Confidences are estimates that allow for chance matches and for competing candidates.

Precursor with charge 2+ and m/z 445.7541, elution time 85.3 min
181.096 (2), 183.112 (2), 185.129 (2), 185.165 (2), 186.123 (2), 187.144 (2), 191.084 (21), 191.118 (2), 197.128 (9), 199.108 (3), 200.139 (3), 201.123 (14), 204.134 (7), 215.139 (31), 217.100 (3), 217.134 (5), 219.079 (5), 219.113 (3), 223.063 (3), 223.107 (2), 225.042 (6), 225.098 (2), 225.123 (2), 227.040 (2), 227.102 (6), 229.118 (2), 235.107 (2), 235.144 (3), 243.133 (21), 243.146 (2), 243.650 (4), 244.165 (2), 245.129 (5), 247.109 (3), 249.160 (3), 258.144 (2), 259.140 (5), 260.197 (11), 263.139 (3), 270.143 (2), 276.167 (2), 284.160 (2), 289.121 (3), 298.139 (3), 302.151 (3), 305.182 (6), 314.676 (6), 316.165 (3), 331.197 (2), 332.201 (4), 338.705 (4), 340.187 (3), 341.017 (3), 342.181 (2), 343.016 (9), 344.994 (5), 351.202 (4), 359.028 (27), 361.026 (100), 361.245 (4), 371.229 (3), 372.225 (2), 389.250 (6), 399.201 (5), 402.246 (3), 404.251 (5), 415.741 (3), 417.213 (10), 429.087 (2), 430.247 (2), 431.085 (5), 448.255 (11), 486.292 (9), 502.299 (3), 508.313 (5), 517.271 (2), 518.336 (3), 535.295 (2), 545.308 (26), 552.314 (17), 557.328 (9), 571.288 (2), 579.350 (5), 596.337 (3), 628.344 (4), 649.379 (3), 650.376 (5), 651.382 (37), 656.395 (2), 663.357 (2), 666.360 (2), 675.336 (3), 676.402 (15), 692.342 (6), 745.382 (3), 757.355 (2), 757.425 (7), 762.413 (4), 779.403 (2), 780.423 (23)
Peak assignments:
m/z 215.139: a2
m/z 225.123: b2-H2O
m/z 243.133: b2
m/z 305.182: y3
m/z 372.225: y7-H2O^2
m/z 404.251: y4
Ranking: {"EIMLVGTK": 0.90}
Modified residues: none; Chemical formula: C39H71N9O12S; Error: -0.7 ppm; Explained intensity: 10%; Backbone bonds with an ion: 3 of 7; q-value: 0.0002; Protein: Small ribosomal subunit protein uS2 (rpsB, Q8KBK6); Protein's organism: Chlorobaculum tepidum; Measured neutral mass: 889.494 Da; Stretches of unproven order: E1-I2, M3-L4, G6-K8

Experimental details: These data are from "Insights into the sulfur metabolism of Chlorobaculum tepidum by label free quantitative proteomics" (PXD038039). This sample is of Chlorobaculum tepidum TLS origin. Sample details: material: whole cell lysate; time: 20 hours post incubation. Enzyme: trypsin. Precursors were fragmented using HCD.